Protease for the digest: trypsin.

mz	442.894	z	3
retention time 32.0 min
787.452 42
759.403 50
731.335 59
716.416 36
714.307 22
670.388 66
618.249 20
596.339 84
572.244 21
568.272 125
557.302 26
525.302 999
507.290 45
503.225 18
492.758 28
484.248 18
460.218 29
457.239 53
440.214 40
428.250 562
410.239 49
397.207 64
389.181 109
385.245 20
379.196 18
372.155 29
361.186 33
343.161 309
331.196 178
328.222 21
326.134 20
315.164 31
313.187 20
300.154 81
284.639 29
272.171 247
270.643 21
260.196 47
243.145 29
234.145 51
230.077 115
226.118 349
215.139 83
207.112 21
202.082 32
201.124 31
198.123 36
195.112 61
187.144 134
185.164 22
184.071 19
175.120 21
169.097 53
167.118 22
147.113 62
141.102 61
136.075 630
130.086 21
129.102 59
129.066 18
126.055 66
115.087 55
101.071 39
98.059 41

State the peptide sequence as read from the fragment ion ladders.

For precursor m/z 442.894 and charge 3+: neutral mass 1325.660 Da.

y ladder, starting at 19.018 for water plus a proton, read from the C-terminus:
y1 147.113: +128.095 = K
y2 234.145: +87.032 = S
y3 331.196: +97.051 = P
y4 428.250: +97.054 = P
y5 525.302: +97.052 = P
y6 596.339: +71.037 = A
y7 759.403: +163.064 = Y
MH+ minus the last y ion: 567.26 = a stretch of undetermined residues

b ions: N-terminus first, starting mass one proton (1.007):
b2 230.077: +229.070 = a gap that could be D + N
b3 343.161: +113.084 = L/I
b4 440.214: +97.053 = P
b5 568.272: +128.058 = Q
b6 731.335: +163.063 = Y

From these steps alone: <gap 229.070>LPQYAPPPSK. Each L may be isoleucine.

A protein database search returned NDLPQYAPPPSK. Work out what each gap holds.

ND weighs 229.070, for the gap of 229.070.
The peptide's calculated mass is 1325.662 Da.

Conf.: 99%
Peak identities: 101.071 Imm-Q; 129.102 y1-18; 130.086 y1-17; 136.075 Imm-Y; 141.102 int(AP-28); 147.113 y1; 167.118 int(PP-28); 169.097 int(AP); 195.112 int(PP); 198.123 int(PQ-28); 202.082 a2; 226.118 int(PQ); 230.077 b2; 234.145 y2; 313.187 y3-18; 315.164 a3; 326.134 b3-17; 331.196 y3; 343.161 b3; 379.196 int(PPPS); 389.181 int(PQY); 410.239 y4-18; 428.250 y4; 440.214 b4; 460.218 int(PQYA); 484.248 y9-17(2+); 492.758 y9(2+); 507.290 y5-18; 525.302 y5; 568.272 b5; 596.339 y6; 714.307 b6-17; 731.335 b6; 759.403 y7